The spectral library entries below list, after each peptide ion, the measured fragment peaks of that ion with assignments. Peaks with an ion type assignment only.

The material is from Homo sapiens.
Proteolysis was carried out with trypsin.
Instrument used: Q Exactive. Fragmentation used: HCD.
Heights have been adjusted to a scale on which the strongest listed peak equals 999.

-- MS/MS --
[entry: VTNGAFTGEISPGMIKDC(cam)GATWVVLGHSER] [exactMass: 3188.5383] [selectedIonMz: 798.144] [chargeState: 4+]
585.273 (999) = y(5)
698.357 (815) = y(6)
1057.018 (697) = y(19)++
1101.035 (646) = y(20)++ isotope
159.092 (541) = imm W
896.494 (465) = y(8)
1100.535 (412) = y(20)++
243.109 (353) = NGA internal
120.081 (340) = imm F
173.128 (324) = a(2)
201.123 (300) = b(2)
1250.610 (280) = y(23)++ isotope
288.118 (256) = TGE internal
172.072 (228) = NG internal
1082.574 (226) = y(9)
528.252 (207) = y(4)
344.157 (173) = TNGA internal
857.918 (169) = y(15)++
1301.134 (168) = y(24)++ isotope
1250.111 (163) = y(23)++
175.119 (157) = y(1)
273.119 (155) = TNG internal
1157.077 (150) = y(21)++
391.194 (145) = y(3)
1183.620 (145) = y(10)
1586.737 (137) = y(14)
249.123 (120) = FT internal
399.212 (120) = y(7)++
705.014 (114) = y(19)+++
221.128 (110) = FT-CO internal
734.360 (108) = y(20)+++ isotope
349.682 (107) = y(6)++
435.187 (107) = FTGE internal
183.113 (105) = b(2)-H2O
297.156 (102) = b(3)-H2O
216.098 (102) = TN internal
372.188 (100) = b(4)
1008.993 (99) = y(18)++ isotope
159.076 (99) = TG internal
286.122 (93) = PGM internal
1471.712 (92) = y(13)
914.463 (88) = y(16)++
288.134 (85) = TW internal
443.224 (84) = b(5)
1092.030 (84) = y(20)-NH3++
1300.631 (84) = y(24)++
425.215 (84) = b(5)-H2O
187.071 (82) = GE internal
1048.511 (81) = y(19)-NH3++
1311.681 (80) = y(12)
300.155 (76) = GEI internal
415.229 (73) = a(5)
1714.833 (71) = y(15)
1008.493 (71) = y(18)++
734.026 (71) = y(20)+++
541.790 (65) = y(9)++
401.204 (62) = TGEI internal
373.152 (61) = SPGM internal
426.196 (59) = b(5)-NH3
448.751 (58) = y(8)++
264.630 (56) = y(4)++
387.184 (55) = GEIS internal
110.071 (53) = imm H
293.140 (53) = y(5)++
Confidence: secure

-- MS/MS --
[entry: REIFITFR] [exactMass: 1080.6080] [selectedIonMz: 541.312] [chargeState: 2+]
532.797 (999) = p-NH3++
175.119 (657) = y(1)
120.081 (456) = imm F
925.512 (340) = y(7)
796.471 (266) = y(6)
659.386 (236) = b(5)
879.506 (229) = a(7)
760.434 (221) = b(6)
907.503 (194) = b(7)
546.303 (192) = b(4)
683.386 (170) = y(5)
305.161 (166) = y(2)-NH3
158.092 (156) = y(1)-NH3
519.297 (151) = y(4)-NH3
631.391 (144) = a(5)
157.108 (120) = y(1)-H2O
102.055 (112) = imm E
112.087 (109) = imm R-NH3
742.426 (101) = b(6)-H2O
406.208 (96) = y(3)-NH3
269.124 (78) = b(2)-NH3
532.306 (63) = p-H2O++
536.318 (61) = y(4)
286.150 (58) = b(2)
529.276 (56) = b(4)-NH3
890.473 (52) = b(7)-NH3
642.359 (51) = b(5)-NH3
732.440 (50) = a(6)
423.234 (49) = y(3)
518.308 (47) = y(4)-H2O
322.187 (45) = y(2)
Confidence: secure

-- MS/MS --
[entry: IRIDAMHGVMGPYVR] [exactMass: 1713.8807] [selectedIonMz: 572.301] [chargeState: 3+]
110.071 (999) = imm H
700.380 (908) = b(6)
447.734 (853) = b(8)++
878.454 (725) = y(8)
722.364 (665) = y(6)
591.326 (397) = y(5)
419.223 (324) = b(7)++
569.340 (247) = b(5)
821.432 (206) = y(7)
672.385 (203) = a(6)
498.303 (165) = b(4)
175.119 (159) = y(1)
497.268 (144) = b(9)++
534.303 (121) = y(4)
508.260 (112) = y(9)++
195.088 (72) = HG internal
104.053 (69) = imm M
253.166 (55) = b(2)-NH3
1015.514 (52) = y(9)
574.298 (49) = y(5)-NH3
894.459 (47) = b(8)
837.437 (38) = b(7)
705.338 (31) = y(6)-NH3
136.076 (31) = imm Y
563.294 (31) = b(10)++ isotope
517.277 (30) = y(4)-NH3
562.788 (27) = b(10)++
158.092 (27) = y(1)-NH3
257.161 (25) = y(2)-NH3
318.145 (24) = GPY internal
294.156 (24) = HGV internal
809.445 (22) = a(7)
233.129 (22) = PY-CO internal
792.890 (21) = y(14)-NH3++
267.655 (19) = y(4)++
155.081 (19) = GP internal
541.346 (18) = a(5)
270.193 (17) = b(2)
261.123 (16) = PY internal
439.226 (16) = b(8)-NH3++
965.538 (16) = a(9)
861.428 (16) = y(8)-NH3
438.729 (16) = b(8)-H2O++
437.251 (16) = y(3)
566.298 (15) = p-H2O+++
274.187 (15) = y(2)
112.087 (14) = imm R-NH3
127.086 (14) = b(2)-NH3++
167.093 (14) = HG-CO internal
1181.587 (13) = b(11)
993.531 (13) = b(9)
286.121 (12) = MGP internal
630.825 (12) = b(12)-H2O++
481.277 (11) = b(4)-NH3
Confidence: secure

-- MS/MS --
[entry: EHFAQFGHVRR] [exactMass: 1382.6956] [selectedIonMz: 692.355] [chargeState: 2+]
683.349 (999) = p-H2O++
627.833 (604) = y(10)++
175.119 (579) = y(1)
267.109 (577) = b(2)
1100.573 (362) = y(9)-NH3
249.098 (306) = b(2)-H2O
414.177 (302) = b(3)
953.504 (264) = y(8)-NH3
1209.590 (261) = b(10)
754.408 (162) = y(6)-NH3
559.304 (141) = y(9)++
882.468 (131) = y(7)-NH3
396.167 (128) = b(3)-H2O
970.527 (123) = y(8)
1117.599 (114) = y(9)
607.341 (109) = y(5)-NH3
619.318 (109) = y(10)-NH3++
485.212 (90) = b(4)
157.108 (87) = y(1)-H2O
467.204 (83) = b(4)-H2O
624.371 (82) = y(5)
110.071 (81) = imm H
112.087 (81) = imm R-NH3
899.492 (76) = y(7)
613.271 (74) = b(5)
1053.487 (66) = b(9)
239.113 (64) = a(2)
771.435 (63) = y(6)
285.134 (59) = HF internal
485.769 (58) = y(8)++
760.340 (48) = b(6)
484.229 (48) = HFAQ internal
550.790 (47) = y(9)-NH3++
595.260 (29) = b(5)-H2O
331.219 (29) = y(2)
1192.570 (28) = b(10)-NH3
954.412 (24) = b(8)
1191.580 (24) = b(10)-H2O
314.193 (22) = y(2)-NH3
413.260 (21) = y(3)-NH3
742.326 (21) = b(6)-H2O
567.345 (20) = y(4)
605.297 (20) = b(10)++
158.092 (19) = y(1)-NH3
817.360 (18) = b(7)
Confidence: secure